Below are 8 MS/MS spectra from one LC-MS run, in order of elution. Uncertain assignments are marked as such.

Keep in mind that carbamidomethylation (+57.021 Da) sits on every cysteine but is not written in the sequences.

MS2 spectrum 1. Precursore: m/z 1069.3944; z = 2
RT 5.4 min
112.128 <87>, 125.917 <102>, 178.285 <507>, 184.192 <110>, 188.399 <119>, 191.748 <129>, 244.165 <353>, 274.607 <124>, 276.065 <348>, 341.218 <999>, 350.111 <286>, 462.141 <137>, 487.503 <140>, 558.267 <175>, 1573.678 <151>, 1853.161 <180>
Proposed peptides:
- CDGQVDCDNGSDEQGCPPK (60%)
Assigned peaks: 244.165 = y2, 341.218 = y3, 558.267 = y5, 276.065 = b2

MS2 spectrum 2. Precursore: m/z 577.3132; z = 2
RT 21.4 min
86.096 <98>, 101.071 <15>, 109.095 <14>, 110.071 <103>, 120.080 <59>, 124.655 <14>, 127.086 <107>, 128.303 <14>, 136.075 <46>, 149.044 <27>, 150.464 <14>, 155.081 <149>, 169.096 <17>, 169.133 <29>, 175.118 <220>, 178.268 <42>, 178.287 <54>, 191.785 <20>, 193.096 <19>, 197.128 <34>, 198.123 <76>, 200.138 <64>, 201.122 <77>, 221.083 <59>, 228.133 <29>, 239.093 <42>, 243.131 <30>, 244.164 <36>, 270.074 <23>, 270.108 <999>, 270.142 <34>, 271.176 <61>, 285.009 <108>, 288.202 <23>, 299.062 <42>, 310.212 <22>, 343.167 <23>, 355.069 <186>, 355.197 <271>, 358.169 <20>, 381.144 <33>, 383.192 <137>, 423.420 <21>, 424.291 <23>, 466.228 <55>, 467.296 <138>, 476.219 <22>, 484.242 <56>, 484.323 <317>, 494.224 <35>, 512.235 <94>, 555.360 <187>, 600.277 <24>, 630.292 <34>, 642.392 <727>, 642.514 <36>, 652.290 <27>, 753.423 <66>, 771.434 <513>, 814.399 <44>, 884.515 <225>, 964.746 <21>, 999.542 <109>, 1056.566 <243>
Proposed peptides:
- PGDLESAPVLR (90%)
Assigned peaks: 175.118 = y1, 288.202 = y2, 484.323 = y4, 555.360 = y5, 642.392 = y6, 771.434 = y7, 884.515 = y8, 999.542 = y9, 1056.566 = y10, 155.081 = b2, 270.108 = b3, 383.192 = b4, 512.235 = b5, 271.176 = y2-17, 467.296 = y4-17, 753.423 = y7-18, 494.224 = b5-18, 652.290 = b7-18, 127.086 = a2, 355.197 = a4, 484.242 = a5, 169.096 = int(AP), 169.133 = int(PV-28), 197.128 = int(PV), 243.131 = int(LE), 310.212 = int(PVL), 86.096 = immonium L/I

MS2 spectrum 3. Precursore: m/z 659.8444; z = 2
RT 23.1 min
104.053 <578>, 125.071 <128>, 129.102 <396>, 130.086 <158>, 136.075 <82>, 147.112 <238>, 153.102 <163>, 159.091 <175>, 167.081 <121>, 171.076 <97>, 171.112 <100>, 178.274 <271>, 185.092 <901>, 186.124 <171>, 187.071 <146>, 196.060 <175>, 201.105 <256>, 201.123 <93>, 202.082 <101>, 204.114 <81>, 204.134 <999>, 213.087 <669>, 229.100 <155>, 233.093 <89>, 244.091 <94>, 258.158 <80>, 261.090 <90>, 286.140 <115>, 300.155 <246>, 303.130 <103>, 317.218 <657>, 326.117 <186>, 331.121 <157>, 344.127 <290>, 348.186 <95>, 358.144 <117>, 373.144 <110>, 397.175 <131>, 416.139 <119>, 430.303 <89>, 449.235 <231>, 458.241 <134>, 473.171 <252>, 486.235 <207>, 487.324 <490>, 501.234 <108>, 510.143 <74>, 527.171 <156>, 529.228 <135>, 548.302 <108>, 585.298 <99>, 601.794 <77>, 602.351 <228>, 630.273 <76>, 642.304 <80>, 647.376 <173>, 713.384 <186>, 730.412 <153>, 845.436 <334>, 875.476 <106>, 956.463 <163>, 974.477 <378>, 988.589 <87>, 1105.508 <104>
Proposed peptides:
- SGGELDIVVTSNK (90%)
Assigned peaks: 147.112 = y1, 348.186 = y3, 449.235 = y4, 548.302 = y5, 647.376 = y6, 875.476 = y8, 202.082 = b3, 331.121 = b4, 129.102 = y1-18, 130.086 = y1-17, 303.130 = a4
Probably mixed in: DPMEDQDGLLGK (2+), giving 204.134 = y2, 213.087 = b2, 317.218 = y3, 344.127 = b3, 430.303 = y4, 473.171 = b4, 487.324 = y5, 602.351 = y6, 730.412 = y7, 845.436 = y8, 974.477 = y9

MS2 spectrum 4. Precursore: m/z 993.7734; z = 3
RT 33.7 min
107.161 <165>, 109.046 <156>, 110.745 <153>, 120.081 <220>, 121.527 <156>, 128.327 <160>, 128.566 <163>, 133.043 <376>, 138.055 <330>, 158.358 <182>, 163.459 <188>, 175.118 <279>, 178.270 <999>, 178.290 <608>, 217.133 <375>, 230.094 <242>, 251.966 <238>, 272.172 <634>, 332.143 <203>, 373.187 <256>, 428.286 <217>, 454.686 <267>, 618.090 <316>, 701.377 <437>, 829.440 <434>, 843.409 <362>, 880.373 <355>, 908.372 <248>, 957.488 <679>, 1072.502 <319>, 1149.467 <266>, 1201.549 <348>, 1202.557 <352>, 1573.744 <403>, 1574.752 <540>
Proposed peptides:
- CPPGAHACGPCLQPFQEDQQGLCVPR (90%)
Assigned peaks: 175.118 = y1, 272.172 = y2, 701.377 = y6, 829.440 = y7, 957.488 = y8, 1072.502 = y9, 1201.549 = y10, 1573.744 = y13, 454.686 = b9^2+, 133.043 = a1, 230.094 = a2, 373.187 = int(QPF), 120.081 = immonium F, 1202.557 = y10 isotope, 1574.752 = y13 isotope

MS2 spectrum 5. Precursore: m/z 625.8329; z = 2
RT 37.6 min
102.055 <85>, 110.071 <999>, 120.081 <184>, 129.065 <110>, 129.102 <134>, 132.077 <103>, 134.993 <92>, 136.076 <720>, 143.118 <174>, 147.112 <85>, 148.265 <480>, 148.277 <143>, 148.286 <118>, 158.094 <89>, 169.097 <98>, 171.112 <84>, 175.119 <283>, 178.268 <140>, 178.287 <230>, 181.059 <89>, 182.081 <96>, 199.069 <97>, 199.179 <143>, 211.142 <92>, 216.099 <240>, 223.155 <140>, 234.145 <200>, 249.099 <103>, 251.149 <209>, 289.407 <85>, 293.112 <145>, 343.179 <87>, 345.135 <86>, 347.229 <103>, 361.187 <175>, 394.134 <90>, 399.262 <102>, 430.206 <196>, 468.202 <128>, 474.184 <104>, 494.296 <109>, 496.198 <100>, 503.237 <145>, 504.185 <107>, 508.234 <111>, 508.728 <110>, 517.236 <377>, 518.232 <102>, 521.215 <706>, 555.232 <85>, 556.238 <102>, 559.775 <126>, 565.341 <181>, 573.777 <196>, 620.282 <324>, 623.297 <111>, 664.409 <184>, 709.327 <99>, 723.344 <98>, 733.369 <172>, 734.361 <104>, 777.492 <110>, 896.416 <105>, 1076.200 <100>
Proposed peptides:
- TNEELVAFLSK (99%)
Assigned peaks: 147.112 = y1, 234.145 = y2, 347.229 = y3, 494.296 = y4, 565.341 = y5, 664.409 = y6, 777.492 = y7, 216.099 = b2, 345.135 = b3, 474.184 = b4, 129.102 = y1-18, 199.069 = b2-17, 102.055 = immonium E, 120.081 = immonium F

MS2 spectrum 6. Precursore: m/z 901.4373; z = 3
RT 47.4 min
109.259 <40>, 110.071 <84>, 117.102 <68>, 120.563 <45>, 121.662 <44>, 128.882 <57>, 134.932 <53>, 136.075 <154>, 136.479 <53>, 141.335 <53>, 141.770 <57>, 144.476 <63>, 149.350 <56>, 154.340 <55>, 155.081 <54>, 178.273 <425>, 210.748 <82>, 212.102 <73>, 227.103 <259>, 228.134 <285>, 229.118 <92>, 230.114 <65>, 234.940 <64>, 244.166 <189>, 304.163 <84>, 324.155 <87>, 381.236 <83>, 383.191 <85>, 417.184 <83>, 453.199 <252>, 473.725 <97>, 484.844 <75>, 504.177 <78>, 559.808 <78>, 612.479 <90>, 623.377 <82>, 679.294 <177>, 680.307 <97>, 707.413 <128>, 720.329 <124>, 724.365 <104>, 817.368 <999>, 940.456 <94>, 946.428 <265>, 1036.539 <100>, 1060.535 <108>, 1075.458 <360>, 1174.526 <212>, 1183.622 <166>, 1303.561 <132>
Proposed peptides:
- VQPEPEPEPGLLLEVEEPGTEEER (90%)
Assigned peaks: 304.163 = y2, 720.329 = y6, 817.368 = y7, 946.428 = y8, 1075.458 = y9, 1174.526 = y10, 1303.561 = y11, 228.134 = b2, 324.155 = int(PEP), 453.199 = int(PEPE), 623.377 = int(PGLLLE), 679.294 = int(PEPEPE)

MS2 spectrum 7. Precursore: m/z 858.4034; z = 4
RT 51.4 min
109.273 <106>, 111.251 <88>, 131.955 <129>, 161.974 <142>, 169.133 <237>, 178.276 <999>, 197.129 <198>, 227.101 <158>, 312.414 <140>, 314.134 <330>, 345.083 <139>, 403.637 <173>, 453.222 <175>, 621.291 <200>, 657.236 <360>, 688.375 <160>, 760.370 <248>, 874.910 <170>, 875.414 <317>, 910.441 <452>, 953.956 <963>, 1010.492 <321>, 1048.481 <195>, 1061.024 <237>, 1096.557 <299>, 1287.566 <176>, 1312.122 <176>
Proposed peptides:
- TDPVPEEGEDVAATISATETLSEEEQEELRR (60%)
Assigned peaks: 874.910 = y14^2+, 910.441 = y15^2+, 953.956 = y16^2+, 1010.492 = y17^2+, 1061.024 = y18^2+, 1096.557 = y19^2+, 314.134 = b3, 1287.566 = y10-17, 621.291 = b6-18, 169.133 = int(PV-28), 197.129 = int(PV), 657.236 = int(PEEGED), 875.414 = y14^2+ isotope

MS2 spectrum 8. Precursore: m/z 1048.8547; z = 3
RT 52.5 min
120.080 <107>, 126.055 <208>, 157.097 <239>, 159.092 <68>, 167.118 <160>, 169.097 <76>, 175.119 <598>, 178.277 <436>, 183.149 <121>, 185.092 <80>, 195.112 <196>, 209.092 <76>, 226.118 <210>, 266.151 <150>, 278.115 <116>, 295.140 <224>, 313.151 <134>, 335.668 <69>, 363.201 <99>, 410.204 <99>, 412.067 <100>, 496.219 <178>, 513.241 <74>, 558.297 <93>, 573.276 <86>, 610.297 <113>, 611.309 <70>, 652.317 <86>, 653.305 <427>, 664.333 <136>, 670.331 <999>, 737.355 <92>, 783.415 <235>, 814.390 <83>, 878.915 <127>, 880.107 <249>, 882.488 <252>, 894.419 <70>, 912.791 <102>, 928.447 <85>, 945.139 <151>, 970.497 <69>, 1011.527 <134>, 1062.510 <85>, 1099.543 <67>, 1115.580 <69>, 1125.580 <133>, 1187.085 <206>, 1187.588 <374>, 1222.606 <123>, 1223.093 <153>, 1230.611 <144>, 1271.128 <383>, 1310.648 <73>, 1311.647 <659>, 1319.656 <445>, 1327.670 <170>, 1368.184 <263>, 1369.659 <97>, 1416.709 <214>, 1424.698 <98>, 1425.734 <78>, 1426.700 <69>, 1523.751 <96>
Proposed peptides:
- SPQPPPPAPAPARDELPDWNEVLPPWDR (99%)
Assigned peaks: 175.119 = y1, 573.276 = y4, 670.331 = y5, 335.668 = y5^2+, 783.415 = y6, 882.488 = y7, 1011.527 = y8, 1125.580 = y9, 1311.647 = y10, 1187.085 = y20^2+, 1222.606 = y21^2+, 1271.128 = y22^2+, 1319.656 = y23^2+, 1368.184 = y24^2+, 1416.709 = y25^2+, 185.092 = b2, 313.151 = b3, 410.204 = b4, 652.317 = y5-18, 653.305 = y5-17, 1310.648 = y23-18^2+, 295.140 = b3-18, 157.097 = a2, 167.118 = int(PP-28), 169.097 = int(PA), 195.112 = int(PP), 226.118 = int(PQ), 266.151 = int(PPA), 363.201 = int(PPPA), 496.219 = int(PPWD), 159.092 = immonium W, 1187.588 = y20^2+ isotope

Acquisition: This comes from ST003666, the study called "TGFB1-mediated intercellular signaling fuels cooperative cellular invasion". Derived from Homo sapiens. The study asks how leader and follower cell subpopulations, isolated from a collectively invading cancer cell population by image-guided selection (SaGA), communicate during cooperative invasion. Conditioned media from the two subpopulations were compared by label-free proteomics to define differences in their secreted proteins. Conditioned media from leader and follower cultures; label-free LC-MS/MS proteomics on Orbitrap Fusion Lumos, searched against human UniProtKB/Swiss-Prot. The sample: material: conditioned medium; strain: leader subpopulation. Enzyme used for proteolysis: trypsin. Recorded with HCD fragmentation (instrument: Thermo Orbitrap Fusion Lumos Tribrid).